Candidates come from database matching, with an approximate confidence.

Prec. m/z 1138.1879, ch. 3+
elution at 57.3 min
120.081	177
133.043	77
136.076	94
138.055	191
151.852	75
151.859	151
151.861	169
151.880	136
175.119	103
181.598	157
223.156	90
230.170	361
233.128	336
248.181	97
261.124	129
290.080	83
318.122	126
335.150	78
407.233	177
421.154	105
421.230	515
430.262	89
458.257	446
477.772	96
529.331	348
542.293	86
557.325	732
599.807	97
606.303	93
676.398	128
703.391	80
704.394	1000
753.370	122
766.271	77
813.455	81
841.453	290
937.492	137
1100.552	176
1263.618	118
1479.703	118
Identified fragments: 175.119 is y1, 335.150 is y2, 606.303 is y5, 753.370 is y6, 937.492 is y8, 1100.552 is y9, 1263.618 is y10, 1479.703 is y12, 458.257 is b2, 557.325 is b3, 704.394 is b4, 841.453 is b5, 421.230 is b5^2+, 477.772 is b6^2+, 542.293 is b7^2+, 599.807 is b8^2+, 318.122 is y2-17, 430.262 is a2, 529.331 is a3, 676.398 is a4, 813.455 is a5, 233.128 is int PY-28, 261.124 is int PY, 290.080 is int C(cam)E, 421.154 is int PYC(cam), 766.271 is int PYC(cam)ETD, 120.081 is imm(F), 133.043 is imm(C(cam)), 136.076 is imm(Y), 230.170 is cleaved tag
Top candidate: (tmt)-NNVFHLEDGEPYC(cam)ETDYYALFGTIC(cam)R
Confidence in the match: 99%
Modifications: a TMT 6/10/11-plex tag on the N-terminus, carbamidomethylation on C13 and carbamidomethylation on C25; Elemental formula: C149[13C]4H219N36[15N]O48S2; Theoretical neutral mass: 3411.5379 Da; Mass error: +1.2 ppm; Intensity explained: 83%; Residues whose order the peaks leave open: N1-N2, G9-E14, T15-D16, A19-L20, G22-I24

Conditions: The material is from Rattus norvegicus. Experimental condition: material: whole brain. Protein cleavage by trypsin. Precursors were fragmented using HCD; instrument: Orbitrap Fusion.